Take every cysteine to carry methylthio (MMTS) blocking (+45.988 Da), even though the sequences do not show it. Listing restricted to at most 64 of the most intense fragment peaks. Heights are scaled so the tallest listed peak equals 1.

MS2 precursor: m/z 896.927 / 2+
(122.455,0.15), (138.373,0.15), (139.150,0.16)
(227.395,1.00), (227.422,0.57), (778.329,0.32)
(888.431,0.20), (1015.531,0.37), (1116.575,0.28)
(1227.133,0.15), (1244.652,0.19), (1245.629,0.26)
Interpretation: LCASGAGATPDTAIEEIK (60%); another sequence or form (40%)
Neutral mass: 1791.839 Da
Fragment matches:
  778.329 b9
  1015.531 y9
  1116.575 y10
  1244.652 y12

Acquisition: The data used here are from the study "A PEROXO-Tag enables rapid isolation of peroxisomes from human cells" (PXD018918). Taxonomy: Homo sapiens. Proteins were proteolysed with trypsin. Analysis was carried out on Q Exactive HF-X.